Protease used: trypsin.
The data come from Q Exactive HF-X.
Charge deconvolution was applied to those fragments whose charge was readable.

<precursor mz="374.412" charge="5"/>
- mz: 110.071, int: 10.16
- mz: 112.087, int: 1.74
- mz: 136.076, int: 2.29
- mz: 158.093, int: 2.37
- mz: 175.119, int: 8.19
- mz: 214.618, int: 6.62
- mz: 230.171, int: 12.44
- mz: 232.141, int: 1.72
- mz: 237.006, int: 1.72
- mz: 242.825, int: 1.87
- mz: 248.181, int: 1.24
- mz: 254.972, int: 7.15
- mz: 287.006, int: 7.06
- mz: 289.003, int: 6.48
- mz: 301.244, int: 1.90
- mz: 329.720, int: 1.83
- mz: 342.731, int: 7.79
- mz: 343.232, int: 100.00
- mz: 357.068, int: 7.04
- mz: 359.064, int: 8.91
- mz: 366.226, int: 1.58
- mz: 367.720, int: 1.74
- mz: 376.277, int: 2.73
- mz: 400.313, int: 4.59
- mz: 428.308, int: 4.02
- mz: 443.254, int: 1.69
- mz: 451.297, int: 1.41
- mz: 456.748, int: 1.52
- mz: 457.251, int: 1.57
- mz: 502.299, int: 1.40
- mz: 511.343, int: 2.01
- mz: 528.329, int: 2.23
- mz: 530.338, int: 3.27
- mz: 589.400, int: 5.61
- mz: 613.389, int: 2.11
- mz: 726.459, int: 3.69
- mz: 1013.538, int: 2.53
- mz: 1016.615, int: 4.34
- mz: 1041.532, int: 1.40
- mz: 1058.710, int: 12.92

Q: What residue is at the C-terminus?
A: R (arginine).

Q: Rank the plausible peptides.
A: [TMT6plex]-YHRPEETHK[TMT6plex]GR
Estimated confidence: 0.99

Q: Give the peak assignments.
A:
- imm H, 110.071
- imm R-NH3, 112.087
- imm Y, 136.076
- y1-NH3, 158.093
- y1, 175.119
- tag ion, 230.171
- y2, 232.141
- y4+++, 242.825
- b5++, 456.748
- b5++ iso1, 457.251
- a2, 502.299
- y3, 589.400
- y4, 726.459
- a6, 1013.538
- b6, 1041.532